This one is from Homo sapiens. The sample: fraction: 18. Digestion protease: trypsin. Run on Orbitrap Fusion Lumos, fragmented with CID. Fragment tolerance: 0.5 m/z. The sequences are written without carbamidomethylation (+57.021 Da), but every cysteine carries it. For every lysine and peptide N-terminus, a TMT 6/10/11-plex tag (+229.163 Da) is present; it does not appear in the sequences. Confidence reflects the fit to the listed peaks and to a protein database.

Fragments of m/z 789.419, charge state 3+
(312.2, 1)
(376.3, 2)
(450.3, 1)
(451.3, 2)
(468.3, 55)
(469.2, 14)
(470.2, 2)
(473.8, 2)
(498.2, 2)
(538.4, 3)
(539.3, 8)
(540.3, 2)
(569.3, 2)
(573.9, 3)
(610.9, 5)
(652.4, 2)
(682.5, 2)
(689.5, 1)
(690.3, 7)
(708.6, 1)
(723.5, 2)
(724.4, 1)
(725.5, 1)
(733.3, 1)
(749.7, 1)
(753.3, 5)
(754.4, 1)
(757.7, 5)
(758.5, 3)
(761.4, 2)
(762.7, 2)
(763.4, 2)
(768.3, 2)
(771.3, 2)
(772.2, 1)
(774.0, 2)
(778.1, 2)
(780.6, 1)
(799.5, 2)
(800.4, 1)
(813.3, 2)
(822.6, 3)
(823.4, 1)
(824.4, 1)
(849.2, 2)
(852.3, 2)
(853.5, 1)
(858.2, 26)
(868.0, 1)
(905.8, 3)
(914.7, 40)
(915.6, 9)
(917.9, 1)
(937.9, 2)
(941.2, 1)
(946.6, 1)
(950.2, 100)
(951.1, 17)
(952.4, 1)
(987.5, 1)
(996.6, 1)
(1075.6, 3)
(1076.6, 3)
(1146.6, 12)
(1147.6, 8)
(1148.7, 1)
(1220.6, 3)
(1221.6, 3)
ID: LVDELM[Oxidation]EAPGDVEALAPPVR
Match confidence: 0.99
Also possible: none
Chemical formula: C101[13C]4H173N24[15N]O34S | Explained intensity: 72% | Species: Homo sapiens | Stretches of unproven order: L1-L5, P9-E13, P17-R20
Assigned peaks:
950.2: b16^2
468.3: y4
914.7: b15^2
858.2: b14^2
469.2: y4+i
1146.6: b8
539.3: y5
1147.6: b8+i
610.9: y12^2
1220.6: y12
822.6: b13^2
1221.6: y12+i
1075.6: b7
723.5: y7
473.8: b6^2
652.4: y6
799.5: b5
540.3: y5+i
724.4: y7+i